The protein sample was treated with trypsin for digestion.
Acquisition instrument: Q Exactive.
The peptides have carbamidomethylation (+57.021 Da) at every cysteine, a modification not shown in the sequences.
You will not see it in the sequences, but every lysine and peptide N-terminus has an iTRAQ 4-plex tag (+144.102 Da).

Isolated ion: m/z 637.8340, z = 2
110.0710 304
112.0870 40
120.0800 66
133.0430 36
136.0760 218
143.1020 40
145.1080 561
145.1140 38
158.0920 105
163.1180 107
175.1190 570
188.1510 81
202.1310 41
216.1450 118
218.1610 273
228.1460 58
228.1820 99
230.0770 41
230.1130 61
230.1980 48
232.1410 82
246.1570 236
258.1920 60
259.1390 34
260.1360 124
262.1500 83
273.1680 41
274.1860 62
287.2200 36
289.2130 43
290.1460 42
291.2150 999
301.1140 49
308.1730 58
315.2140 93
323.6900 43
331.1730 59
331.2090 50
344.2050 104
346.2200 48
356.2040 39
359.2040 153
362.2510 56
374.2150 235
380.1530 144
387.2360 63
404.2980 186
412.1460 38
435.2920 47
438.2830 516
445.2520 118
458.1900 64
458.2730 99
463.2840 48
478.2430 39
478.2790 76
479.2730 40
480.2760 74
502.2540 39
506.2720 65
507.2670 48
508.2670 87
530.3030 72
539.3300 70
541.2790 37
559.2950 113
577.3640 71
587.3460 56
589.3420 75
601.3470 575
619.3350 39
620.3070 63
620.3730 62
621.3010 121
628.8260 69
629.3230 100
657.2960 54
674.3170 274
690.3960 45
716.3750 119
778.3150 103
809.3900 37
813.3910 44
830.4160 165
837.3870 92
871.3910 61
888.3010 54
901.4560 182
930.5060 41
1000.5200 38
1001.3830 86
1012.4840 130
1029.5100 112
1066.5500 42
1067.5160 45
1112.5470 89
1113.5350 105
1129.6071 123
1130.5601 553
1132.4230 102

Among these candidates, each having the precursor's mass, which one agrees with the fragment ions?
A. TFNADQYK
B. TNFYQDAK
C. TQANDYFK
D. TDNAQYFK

TQANDYFK (C). b and y ions matched to peaks: 4 for A, 5 for B, 13 for C and 7 for D.

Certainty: 0.99
Ions assigned:
120.0800 → F immonium
136.0760 → Y immonium
145.1080 → whole tag
218.1610 → a1
230.0770 → ND internal
246.1570 → b1
274.1860 → y1-NH3
291.2150 → y1
301.1140 → AND internal
346.2200 → a2
356.2040 → b2-H2O
374.2150 → b2
438.2830 → y2
445.2520 → b3
541.2790 → b4-H2O
559.2950 → b4
601.3470 → y3
628.8260 → precursor-H2O++
629.3230 → precursor-NH3++
657.2960 → b5-NH3
674.3170 → b5
716.3750 → y4
809.3900 → a6
813.3910 → y5-NH3
830.4160 → y5
837.3870 → b6
901.4560 → y6
1012.4840 → y7-NH3
1029.5100 → y7